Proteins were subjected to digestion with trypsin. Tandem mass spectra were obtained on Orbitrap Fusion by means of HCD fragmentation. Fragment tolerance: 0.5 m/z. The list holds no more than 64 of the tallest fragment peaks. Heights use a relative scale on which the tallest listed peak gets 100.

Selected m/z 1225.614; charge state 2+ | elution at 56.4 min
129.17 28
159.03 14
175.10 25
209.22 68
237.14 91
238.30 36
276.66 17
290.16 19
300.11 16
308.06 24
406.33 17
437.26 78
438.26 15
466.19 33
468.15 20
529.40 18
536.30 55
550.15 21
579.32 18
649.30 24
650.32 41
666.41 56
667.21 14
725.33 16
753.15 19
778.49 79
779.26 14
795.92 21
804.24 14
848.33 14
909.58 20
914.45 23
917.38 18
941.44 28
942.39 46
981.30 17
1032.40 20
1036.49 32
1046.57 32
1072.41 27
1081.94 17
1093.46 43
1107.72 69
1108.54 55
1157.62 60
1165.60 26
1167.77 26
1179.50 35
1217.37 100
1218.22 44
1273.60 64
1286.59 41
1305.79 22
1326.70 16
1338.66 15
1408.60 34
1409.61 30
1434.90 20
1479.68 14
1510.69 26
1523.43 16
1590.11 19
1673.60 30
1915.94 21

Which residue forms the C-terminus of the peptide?
That is arginine (R).

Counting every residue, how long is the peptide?
It has 20 residues.

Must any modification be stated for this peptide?
No modifications to list.

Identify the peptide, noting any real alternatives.
HVAEVLEYTKDEQLESLYQR
Estimated confidence: firm
Close rivals: none found

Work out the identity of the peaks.
y1 (175.10); a2 (209.22); b2 (237.14); b3-H2O (290.16); b3 (308.06); b4 (437.26); b4 isotope (438.26); y3 (466.19); b5 (536.30); y4 (579.32); b6 (649.30); y5 (666.41); b7 (778.49); b8 (941.44); y8 (1036.49); y17 2+ (1072.41); y18 2+ (1107.72); y9 (1165.60); y11 (1408.60); y11 isotope (1409.61)

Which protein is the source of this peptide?
Eukaryotic translation initiation factor 2 subunit 1 (eif2s1.L, A0A8J1LKY1), residues 116 to 135; number of other genes with the same peptide: 1.

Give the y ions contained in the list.
y1, y3, y4, y5, y8, y9, y11, y17 and y18.

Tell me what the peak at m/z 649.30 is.
For m/z 649.30, the assignment is b6: the first 6 residues (HVAEVL), charge 1+.

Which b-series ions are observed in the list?
b2, b3, b4, b5, b6, b7 and b8.